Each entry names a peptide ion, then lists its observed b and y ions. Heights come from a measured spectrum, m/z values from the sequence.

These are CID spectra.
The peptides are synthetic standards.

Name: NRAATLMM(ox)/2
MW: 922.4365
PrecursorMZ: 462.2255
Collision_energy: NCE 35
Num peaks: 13
166.053 420 y1
271.151 90 b2
297.094 559 y2
342.188 50 b3
379.703 40 b7++
410.178 230 y3
413.226 380 b4
511.225 340 y4
514.273 260 b5
582.263 30 y5
627.357 609 b6
653.300 110 y6
758.398 999 b7

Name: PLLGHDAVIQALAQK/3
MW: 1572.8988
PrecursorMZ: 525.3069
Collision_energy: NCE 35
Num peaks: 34
173.608 21 y3++
211.144 149 b2
259.658 42 b5++
265.668 64 y5++
275.171 85 y2
317.171 213 b6++
324.228 64 b3
329.698 64 y6++
346.208 340 y3
352.690 340 b7++
381.250 64 b4
386.240 276 y7++
402.224 659 b8++
435.774 149 y8++
459.293 999 y4
471.293 149 y9++
518.309 64 b5
530.330 255 y5
558.314 553 b11++
597.336 106 y11++
614.856 213 b12++
625.846 106 y12++
633.336 106 b6
650.375 128 b13++
658.388 914 y6
682.388 595 y13++
704.373 170 b7
714.404 191 b14++
738.930 319 y14++
771.472 468 y7
803.441 935 b8
870.541 128 y8
916.525 213 b9
941.578 42 y9

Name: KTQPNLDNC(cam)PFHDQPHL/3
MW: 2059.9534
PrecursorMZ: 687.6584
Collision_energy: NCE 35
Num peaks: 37
230.150 38 b2
269.161 96 y2
285.156 19 b5++
341.698 19 b6++
358.208 58 b3
366.214 115 y3
373.683 77 y6++
399.211 19 b7++
447.217 38 y7++
455.261 19 b4
456.233 38 b8++
494.272 77 y4
495.743 115 y8++
536.248 115 b9++
569.304 38 b5
575.759 77 y9++
584.774 58 b10++
609.299 135 y5
632.780 461 y10++
658.309 58 b11++
726.838 96 b12++
746.358 192 y6
784.352 365 b13++
797.415 269 b7
803.857 19 y13++
848.381 461 b14++
852.383 999 y14++
893.426 58 y7
896.907 211 b15++
911.458 58 b8
916.413 77 y15++
965.437 77 b16++
966.937 596 y16++
990.479 250 y8
1071.489 77 b9
1264.553 38 y10
1315.610 38 b11

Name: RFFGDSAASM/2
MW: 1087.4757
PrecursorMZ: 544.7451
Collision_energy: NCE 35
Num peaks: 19
237.090 539 y2
304.177 30 b2
308.127 180 y3
355.666 20 b6++
379.165 320 y4
391.185 70 b7++
426.704 240 b8++
451.245 60 b3
466.197 350 y5
470.220 959 b9++
508.267 60 b4
581.224 20 y6
623.294 80 b5
638.245 40 y7
710.326 290 b6
781.363 260 b7
785.313 30 y8
852.400 999 b8
939.432 529 b9

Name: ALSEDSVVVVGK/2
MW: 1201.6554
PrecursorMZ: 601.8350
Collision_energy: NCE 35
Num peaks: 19
185.128 90 b2
204.134 230 y2
272.160 50 b3
303.203 220 y3
401.203 40 b4
402.271 280 y4
501.340 240 y5
509.774 360 y10++
516.230 70 b5
566.316 60 y11++
687.440 140 y7
702.330 80 b7
801.399 150 b8
802.467 280 y8
900.467 190 b9
931.509 140 y9
999.536 400 b10
1018.542 999 y10
1056.557 20 b11

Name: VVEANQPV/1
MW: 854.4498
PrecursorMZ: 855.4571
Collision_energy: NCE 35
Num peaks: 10
328.187 30 b3
343.198 30 y3
399.224 40 b4
457.241 40 y4
513.267 40 b5
528.278 90 y5
641.325 999 b6
657.320 10 y6
738.378 30 b7
756.389 10 y7

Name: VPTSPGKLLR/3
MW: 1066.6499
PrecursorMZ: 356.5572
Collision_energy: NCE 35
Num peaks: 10
175.119 37 y1
197.128 49 b2
201.147 12 y3++
288.203 24 y2
334.192 12 b7++
342.232 49 y6++
385.208 24 b4
401.287 24 y3
436.272 256 y8++
484.798 999 y9++